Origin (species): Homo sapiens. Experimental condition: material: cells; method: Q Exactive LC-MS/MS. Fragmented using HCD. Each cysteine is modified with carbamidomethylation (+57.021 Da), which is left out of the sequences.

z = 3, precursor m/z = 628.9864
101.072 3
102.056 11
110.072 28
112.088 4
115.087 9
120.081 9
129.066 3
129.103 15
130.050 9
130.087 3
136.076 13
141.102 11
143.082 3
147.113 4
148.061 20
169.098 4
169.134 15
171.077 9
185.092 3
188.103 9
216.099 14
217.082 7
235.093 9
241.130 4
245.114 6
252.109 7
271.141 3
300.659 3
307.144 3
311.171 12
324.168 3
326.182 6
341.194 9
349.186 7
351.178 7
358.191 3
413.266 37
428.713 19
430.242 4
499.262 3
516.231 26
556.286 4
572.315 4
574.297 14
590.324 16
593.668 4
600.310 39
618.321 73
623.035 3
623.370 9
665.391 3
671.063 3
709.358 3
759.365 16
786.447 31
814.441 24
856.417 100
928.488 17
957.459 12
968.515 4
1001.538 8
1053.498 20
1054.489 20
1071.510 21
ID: TRTASTPVNTPSRPPSSE
Reliability: 99%
Alternatives: none
Molecular formula: C77H129N25O30
Theoretical neutral mass: 1883.9337 Da
Share of listed intensity explained: 68%
Bonds covered: 10 of 17
Source protein: Arginine-glutamic acid dipeptide repeats protein (RERE, Q9P2R6)
Position in protein: 464-481
Precursor neutral mass: 1883.937 Da
Ion assignments: E immonium at 102.056; R-NH3 immonium at 112.088; y1-H2O+ at 130.050; y1+ at 148.061; int PS at 185.092; int NT-CO at 188.103; int NT at 216.099; y2-H2O+ at 217.082; y2+ at 235.093; b2-NH3+ at 241.130; b6-H2O++ at 300.659; int PVN at 311.171; b3-H2O+ at 341.194; b7-H2O++ at 349.186; b7++ at 358.191; y8++ at 428.713; b4+ at 430.242; b5-H2O+ at 499.262; y5+ at 516.231; a6+ at 590.324; b6-H2O+ at 600.310; b6+ at 618.321; y7+ at 759.365; a8+ at 786.447; b8+ at 814.441; y8+ at 856.417; b9+ at 928.488; y9+ at 957.459; y10-H2O+ at 1053.498; y10-NH3+ at 1054.489; y10+ at 1071.510